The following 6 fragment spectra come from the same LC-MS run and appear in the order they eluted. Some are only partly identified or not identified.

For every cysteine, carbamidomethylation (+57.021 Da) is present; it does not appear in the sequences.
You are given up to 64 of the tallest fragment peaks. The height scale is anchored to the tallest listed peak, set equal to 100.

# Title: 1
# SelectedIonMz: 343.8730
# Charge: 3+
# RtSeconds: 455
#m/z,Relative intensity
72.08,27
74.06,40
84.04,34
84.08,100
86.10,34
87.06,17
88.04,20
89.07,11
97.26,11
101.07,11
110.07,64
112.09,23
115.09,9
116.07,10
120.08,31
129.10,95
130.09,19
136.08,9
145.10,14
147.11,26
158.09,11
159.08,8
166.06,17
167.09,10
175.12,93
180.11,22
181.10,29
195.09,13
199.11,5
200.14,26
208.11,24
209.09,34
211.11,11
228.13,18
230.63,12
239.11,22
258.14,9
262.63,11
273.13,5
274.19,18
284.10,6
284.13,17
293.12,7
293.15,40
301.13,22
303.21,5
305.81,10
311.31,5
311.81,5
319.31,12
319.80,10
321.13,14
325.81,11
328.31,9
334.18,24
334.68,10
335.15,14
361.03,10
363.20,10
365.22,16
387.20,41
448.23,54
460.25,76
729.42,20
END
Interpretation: no reliable match
Precursor neutral mass: 1028.597 Da

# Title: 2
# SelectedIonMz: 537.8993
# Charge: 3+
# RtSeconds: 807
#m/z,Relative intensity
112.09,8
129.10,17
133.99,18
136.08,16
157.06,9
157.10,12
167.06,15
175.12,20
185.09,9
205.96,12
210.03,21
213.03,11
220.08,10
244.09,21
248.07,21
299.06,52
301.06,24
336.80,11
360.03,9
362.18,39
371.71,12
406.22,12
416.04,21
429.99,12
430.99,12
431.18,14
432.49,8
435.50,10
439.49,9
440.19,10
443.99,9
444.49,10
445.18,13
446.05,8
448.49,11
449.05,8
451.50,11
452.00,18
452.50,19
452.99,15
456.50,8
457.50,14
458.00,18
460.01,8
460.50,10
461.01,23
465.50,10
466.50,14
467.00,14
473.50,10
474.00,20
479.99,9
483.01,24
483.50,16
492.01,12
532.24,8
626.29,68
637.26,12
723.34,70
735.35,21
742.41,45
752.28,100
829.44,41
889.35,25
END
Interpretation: DRDYSDHPSGGSYR
Assignment confidence: 70%
Precursor neutral mass: 1610.676 Da
Ion assignments:
| m/z | ion |
|---|---|
| 112.09 | imm(R-NH3) |
| 136.08 | imm(Y) |
| 175.12 | y1 |
| 362.18 | y7++ |
| 445.18 | b7++ |
| 626.29 | y6 |
| 637.26 | b5 |
| 723.34 | y7 |
| 752.28 | b6 |
| 889.35 | b7 |

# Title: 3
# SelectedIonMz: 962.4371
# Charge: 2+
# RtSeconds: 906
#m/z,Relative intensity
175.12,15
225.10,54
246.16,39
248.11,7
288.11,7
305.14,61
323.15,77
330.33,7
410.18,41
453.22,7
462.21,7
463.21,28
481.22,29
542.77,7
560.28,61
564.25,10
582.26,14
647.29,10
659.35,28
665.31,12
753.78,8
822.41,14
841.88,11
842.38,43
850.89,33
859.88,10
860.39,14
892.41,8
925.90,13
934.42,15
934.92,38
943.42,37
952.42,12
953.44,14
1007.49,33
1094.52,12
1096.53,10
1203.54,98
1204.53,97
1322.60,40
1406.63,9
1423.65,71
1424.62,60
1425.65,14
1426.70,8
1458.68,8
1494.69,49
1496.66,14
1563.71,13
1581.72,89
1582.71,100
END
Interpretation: no confident match
Precursor neutral mass: 1922.860 Da

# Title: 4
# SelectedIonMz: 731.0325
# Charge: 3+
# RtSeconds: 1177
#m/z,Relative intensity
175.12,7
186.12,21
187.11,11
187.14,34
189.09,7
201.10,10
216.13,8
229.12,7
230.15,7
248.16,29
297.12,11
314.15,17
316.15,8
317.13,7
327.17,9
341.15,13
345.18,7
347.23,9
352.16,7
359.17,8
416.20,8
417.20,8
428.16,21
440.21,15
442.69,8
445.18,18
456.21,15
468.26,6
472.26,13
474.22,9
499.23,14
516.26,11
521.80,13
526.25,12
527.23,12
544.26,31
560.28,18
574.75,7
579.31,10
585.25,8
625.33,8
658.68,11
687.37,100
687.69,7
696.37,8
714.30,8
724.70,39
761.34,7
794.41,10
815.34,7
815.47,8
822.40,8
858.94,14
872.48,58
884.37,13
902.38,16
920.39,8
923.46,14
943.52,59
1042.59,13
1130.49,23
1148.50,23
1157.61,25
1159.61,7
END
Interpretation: not identified
Precursor neutral mass: 2190.076 Da

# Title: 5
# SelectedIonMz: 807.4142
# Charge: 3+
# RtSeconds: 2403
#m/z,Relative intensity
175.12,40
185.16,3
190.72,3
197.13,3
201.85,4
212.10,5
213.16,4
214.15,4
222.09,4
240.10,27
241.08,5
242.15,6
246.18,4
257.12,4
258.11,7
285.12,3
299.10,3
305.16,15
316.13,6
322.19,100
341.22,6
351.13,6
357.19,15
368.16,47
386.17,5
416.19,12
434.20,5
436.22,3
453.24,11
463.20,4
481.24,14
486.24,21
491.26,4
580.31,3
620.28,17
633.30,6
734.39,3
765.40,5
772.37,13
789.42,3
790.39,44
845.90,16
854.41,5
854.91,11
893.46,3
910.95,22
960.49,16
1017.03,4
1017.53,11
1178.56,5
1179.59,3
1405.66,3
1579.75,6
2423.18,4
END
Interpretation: no confident match
Precursor neutral mass: 2419.221 Da

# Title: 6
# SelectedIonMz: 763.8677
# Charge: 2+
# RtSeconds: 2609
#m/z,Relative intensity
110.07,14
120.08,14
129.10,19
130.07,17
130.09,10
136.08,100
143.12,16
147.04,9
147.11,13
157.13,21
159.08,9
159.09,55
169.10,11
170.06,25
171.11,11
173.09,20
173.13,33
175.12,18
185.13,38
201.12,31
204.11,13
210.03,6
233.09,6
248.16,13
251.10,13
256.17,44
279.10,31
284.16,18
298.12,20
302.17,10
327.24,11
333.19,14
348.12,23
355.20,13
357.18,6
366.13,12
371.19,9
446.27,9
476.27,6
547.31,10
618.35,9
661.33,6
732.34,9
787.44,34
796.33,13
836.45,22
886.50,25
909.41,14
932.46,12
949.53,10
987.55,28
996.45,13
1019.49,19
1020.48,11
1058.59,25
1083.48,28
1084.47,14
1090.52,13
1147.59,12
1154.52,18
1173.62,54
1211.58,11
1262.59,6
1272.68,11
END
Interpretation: no confident match
Precursor neutral mass: 1525.721 Da
Some peaks fit a peptide that may have been co-isolated: LAAVDATVNQVLASR, 2+, precursor 764.43. Ions: y1 175.12, b2 185.13, b3 256.17, y3 333.19, y4 446.27, y7 787.44, y8 886.50, y9 987.55, y10 1058.59, y11 1173.62, y12 1272.68

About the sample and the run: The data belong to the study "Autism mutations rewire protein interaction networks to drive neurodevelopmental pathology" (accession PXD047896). The specimen is from Homo sapiens. The sample: method: Orbitrap Fusion Lumos, label-free. For digestion, trypsin was used. Ion dissociation was performed by HCD.